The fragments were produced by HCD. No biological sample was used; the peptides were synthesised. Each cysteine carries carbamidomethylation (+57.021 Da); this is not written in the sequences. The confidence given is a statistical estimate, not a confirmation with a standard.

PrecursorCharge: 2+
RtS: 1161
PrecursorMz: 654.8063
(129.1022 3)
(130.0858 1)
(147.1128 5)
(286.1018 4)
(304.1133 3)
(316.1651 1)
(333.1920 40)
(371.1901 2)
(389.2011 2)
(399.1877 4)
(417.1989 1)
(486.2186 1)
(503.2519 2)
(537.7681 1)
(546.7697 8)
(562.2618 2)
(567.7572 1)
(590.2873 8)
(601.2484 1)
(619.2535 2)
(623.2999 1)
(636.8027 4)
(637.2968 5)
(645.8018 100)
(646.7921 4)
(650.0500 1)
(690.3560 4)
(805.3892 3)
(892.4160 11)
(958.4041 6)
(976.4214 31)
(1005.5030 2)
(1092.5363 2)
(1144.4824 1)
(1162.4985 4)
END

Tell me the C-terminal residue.
Lysine [K].

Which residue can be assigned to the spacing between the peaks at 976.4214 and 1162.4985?
Difference 186.0771, in line with tryptophan (W) (residue mass 186.0793).

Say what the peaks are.
147.1128  y1
333.1920  y2
562.2618  y4
690.3560  y5
805.3892  y6
892.4160  y7
1005.5030  y8
503.2519  y8^2
1092.5363  y9
546.7697  y9^2
590.2873  y10^2
304.1133  b3
417.1989  b4
619.2535  b6
976.4214  b9
1162.4985  b10
129.1022  y1-H2O
130.0858  y1-NH3
316.1651  y2-NH3
537.7681  y9-H2O^2
286.1018  b3-H2O
399.1877  b4-H2O
486.2186  b5-H2O
601.2484  b6-H2O
958.4041  b9-H2O
1144.4824  b10-H2O
389.2011  a4
645.8018  precursor-H2O^2

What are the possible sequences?
ESSISDKNDWK, high, 99%

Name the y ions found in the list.
y1, y2, y4, y5, y6, y7, y8, y9 and y10.

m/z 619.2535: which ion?
What appears at m/z 619.2535 is b6, namely the first 6 residues (ESSISD), charge 1+.